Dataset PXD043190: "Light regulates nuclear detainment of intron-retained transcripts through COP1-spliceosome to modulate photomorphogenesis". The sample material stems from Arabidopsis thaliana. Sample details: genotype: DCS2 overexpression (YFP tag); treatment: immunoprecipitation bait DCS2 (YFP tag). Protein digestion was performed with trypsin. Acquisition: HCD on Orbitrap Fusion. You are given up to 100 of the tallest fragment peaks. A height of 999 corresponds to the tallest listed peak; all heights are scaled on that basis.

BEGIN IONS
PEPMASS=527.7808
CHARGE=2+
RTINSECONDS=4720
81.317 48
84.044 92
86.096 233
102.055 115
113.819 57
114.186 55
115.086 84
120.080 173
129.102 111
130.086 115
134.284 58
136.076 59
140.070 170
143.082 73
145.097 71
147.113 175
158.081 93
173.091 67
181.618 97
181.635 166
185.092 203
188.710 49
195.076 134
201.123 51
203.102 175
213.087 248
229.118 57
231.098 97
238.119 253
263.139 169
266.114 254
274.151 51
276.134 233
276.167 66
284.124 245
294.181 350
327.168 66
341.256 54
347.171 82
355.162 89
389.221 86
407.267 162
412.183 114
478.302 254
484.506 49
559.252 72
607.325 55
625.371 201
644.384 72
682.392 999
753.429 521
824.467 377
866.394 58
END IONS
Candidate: ETAAGFALFK (99%)
Modifications: none
Calculated mass: 1053.5495 Da
Matched intensity: 70%
Bond coverage: 8 of 9
From protein: Probable nucleolar protein 5-2 (NOP5-2, Q9MAB3)
Position in protein: 7-16
Taxon: Arabidopsis thaliana
Measured neutral mass: 1053.547 Da
Termini: one end was not made by the enzyme
Order taken from the database: E1-T2
Peak assignments: 84.044 = E-H2O immonium | 86.096 = L/I immonium | 102.055 = a1+ | 115.086 = internal AA-CO | 120.080 = F immonium | 129.102 = y1-H2O+ | 130.086 = y1-NH3+ | 143.082 = internal AA | 145.097 = internal TA-CO | 147.113 = y1+ | 173.091 = internal TA | 203.102 = a2+ | 213.087 = b2-H2O+ | 231.098 = b2+ | 276.134 = internal AGF | 284.124 = b3-H2O+ | 294.181 = y2+ | 347.171 = internal AAGF | 355.162 = b4-H2O+ | 389.221 = internal GFAL | 407.267 = y3+ | 412.183 = b5-H2O+ | 478.302 = y4+ | 559.252 = b6-H2O+ | 625.371 = y5+ | 682.392 = y6+ | 753.429 = y7+ | 824.467 = y8+